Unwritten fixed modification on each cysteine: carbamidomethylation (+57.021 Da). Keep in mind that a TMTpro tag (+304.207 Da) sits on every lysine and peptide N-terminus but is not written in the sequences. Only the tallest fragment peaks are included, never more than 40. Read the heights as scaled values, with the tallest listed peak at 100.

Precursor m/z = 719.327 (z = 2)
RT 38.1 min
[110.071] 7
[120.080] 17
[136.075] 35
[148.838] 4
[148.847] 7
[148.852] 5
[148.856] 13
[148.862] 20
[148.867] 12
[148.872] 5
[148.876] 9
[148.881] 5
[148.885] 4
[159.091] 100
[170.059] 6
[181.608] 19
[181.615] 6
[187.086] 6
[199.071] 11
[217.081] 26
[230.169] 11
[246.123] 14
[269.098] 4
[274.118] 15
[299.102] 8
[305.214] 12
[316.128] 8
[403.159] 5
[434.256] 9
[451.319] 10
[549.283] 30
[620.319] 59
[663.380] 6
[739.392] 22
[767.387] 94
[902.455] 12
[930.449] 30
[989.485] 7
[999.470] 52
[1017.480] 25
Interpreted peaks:
- b_1 +E, 434.256
- b_2 +D, 549.283
- b_3 +A, 620.319
- b_4 +F, 767.387
- b_5 +Y, 930.449
- b_6 +S, 1017.480
- y_2-H2O, 217.081
- y_3-H2O, 403.159
- b_6-H2O, 999.470
- a_4, 739.392
- a_5, 902.455
- a_6, 989.485
- int SW-CO, 246.123
- int SW, 274.118
- int WE, 316.128
- immonium F, 120.080
- immonium Y, 136.075
- immonium W, 159.091
- cleaved tag, 305.214
Proposed sequence: EDAFYSWES - almost certain
Modified residues: only the fixed ones | Chemical formula: C60[13C]7H89N11[15N]2O22 | Monoisotopic mass: 1436.6421 Da | Bonds covered: 6 of 8 | Organism: Homo sapiens | Peptide ends: one end was not made by the enzyme

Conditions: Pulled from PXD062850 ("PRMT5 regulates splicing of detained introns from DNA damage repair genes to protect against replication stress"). The sample was obtained from Homo sapiens. Experimental condition: material: Merkel cell carcinoma cells. enzyme=trypsin. Instrument and fragmentation method: Orbitrap Eclipse, HCD.